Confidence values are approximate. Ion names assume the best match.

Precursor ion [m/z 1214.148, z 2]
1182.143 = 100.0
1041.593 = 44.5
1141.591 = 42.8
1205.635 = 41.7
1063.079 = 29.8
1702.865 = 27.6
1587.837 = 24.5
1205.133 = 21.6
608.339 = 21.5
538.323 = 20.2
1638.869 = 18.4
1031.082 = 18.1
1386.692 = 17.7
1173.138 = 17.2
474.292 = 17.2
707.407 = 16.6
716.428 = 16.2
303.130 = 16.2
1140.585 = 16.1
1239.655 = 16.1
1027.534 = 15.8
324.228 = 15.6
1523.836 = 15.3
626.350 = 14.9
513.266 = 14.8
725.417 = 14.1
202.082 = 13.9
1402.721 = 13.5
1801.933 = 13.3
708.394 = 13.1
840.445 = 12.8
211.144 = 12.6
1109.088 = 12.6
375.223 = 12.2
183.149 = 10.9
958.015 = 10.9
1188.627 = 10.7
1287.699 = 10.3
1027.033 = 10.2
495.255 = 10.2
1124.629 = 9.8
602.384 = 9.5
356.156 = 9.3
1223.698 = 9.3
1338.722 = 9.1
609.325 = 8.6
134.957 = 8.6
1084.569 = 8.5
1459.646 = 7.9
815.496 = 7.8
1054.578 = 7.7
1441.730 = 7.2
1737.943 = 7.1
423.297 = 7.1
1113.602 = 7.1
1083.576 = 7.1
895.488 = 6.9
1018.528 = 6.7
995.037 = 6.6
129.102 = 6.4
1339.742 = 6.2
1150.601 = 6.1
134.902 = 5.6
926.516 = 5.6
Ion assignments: 375.223 = y3 +LDK, 474.292 = y4 +V, 602.384 = y5 +K, 716.428 = y6 +N, 815.496 = y7 +V, 1041.593 = y9 +PE, 1188.627 = y10 +M[Oxidation], 1287.699 = y11 +V, 1402.721 = y12 +D, 1587.837 = y14 +GK, 1702.865 = y15 +D, 1801.933 = y16 +V, 958.015 = y17^2 +L, 1063.079 = y19^2 +PI, 1113.602 = y20^2 +T, 202.082 = b2 +SN, 303.130 = b3 +T, 513.266 = b5 +PI, 626.350 = b6 +L, 725.417 = b7 +V, 840.445 = b8 +D, 1140.585 = b11 +GKD, 1239.655 = b12 +V, 1386.692 = b13 +M[Oxidation], 1027.033 = b19^2, 1083.576 = b20^2 +L, 129.102 = y1-H2O, 1124.629 = y10-CH4SO, 1223.698 = y11-CH4SO, 1338.722 = y12-CH4SO, 1523.836 = y14-CH4SO, 1638.869 = y15-CH4SO, 1737.943 = y16-CH4SO, 1031.082 = y19-CH4SO^2, 495.255 = b5-H2O, 608.339 = b6-H2O, 609.325 = b6-NH3, 707.407 = b7-H2O, 708.394 = b7-NH3, 1018.528 = b19-NH3^2, 1182.143 = precursor-CH4SO^2, 1205.133 = precursor-H2O^2, 1205.635 = precursor-NH3^2, 183.149 = internal-PI-CO, 211.144 = internal-PI, 324.228 = internal-PIL, 423.297 = internal-PILV, 538.323 = internal-PILVD, 1027.534 = b19^2 13C
Likeliest peptide: SNTPILVDGKDVM[Oxidation]PEVNKVLDK [99%]
Mods: oxidation on M13 | Elemental formula: C105H179N27O36S | Monoisotopic mass: 2426.2727 Da | Source protein: Glucose-6-phosphate isomerase (GPI, P06744) | Position in protein: 107-128 | Observed mass: 2426.281 Da | Order not shown by the fragments: S1-N2, P4-I5, G9-K10, P14-E15, D21-K22

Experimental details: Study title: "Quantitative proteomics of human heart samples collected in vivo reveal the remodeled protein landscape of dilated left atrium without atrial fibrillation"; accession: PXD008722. Biological source: Homo sapiens. Conditions of this sample: material: right atrium biopsy; clinical group: mitral valve regurgitation; fraction: 8. The proteins had been digested by trypsin. Acquisition: HCD on Q Exactive.